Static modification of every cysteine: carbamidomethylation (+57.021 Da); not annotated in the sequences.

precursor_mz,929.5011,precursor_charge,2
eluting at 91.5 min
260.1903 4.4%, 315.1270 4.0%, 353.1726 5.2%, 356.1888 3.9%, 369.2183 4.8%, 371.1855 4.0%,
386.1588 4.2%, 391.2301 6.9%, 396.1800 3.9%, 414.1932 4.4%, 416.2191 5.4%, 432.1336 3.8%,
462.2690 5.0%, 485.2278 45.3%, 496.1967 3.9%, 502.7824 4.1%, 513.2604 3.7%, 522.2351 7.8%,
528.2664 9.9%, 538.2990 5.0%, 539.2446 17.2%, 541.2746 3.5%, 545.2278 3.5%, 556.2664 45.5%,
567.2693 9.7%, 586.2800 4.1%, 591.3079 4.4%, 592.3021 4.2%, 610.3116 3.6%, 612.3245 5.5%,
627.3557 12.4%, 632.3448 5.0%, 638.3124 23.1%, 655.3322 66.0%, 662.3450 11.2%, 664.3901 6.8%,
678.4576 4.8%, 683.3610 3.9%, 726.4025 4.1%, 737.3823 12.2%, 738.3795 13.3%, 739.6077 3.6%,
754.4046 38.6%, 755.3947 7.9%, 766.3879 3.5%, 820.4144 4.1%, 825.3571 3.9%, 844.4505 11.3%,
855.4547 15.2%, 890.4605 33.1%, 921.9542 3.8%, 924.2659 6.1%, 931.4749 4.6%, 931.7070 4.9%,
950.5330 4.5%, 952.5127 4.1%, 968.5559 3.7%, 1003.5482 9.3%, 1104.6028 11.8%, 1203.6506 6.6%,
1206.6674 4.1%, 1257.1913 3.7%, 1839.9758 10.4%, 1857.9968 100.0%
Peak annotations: 260.19 -> y2, 391.23 -> y3, 462.27 -> y4, 591.31 -> y5, 662.35 -> y6, 890.46 -> y8, 1003.55 -> y9, 1104.60 -> y10, 1203.65 -> y11, 844.45 -> y16++, 356.19 -> b4, 485.23 -> b5, 556.27 -> b6, 655.33 -> b7, 754.40 -> b8, 855.45 -> b9, 968.56 -> b10, 539.24 -> b6-NH3, 638.31 -> b7-NH3, 737.38 -> b8-NH3, 950.53 -> b10-H2O, 726.40 -> a8, 315.13 -> int(ANE), 414.19 -> int(VANE)
Possible sequences:
1. AVANEAVVTLDLAEAMLK, probability 0.99
Mods: none
Molecular formula: C81H140N20O27S
Share of listed intensity explained: 56%
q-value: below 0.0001
Neutral mass: 1856.988 Da

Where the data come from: The proteins had been digested by trypsin.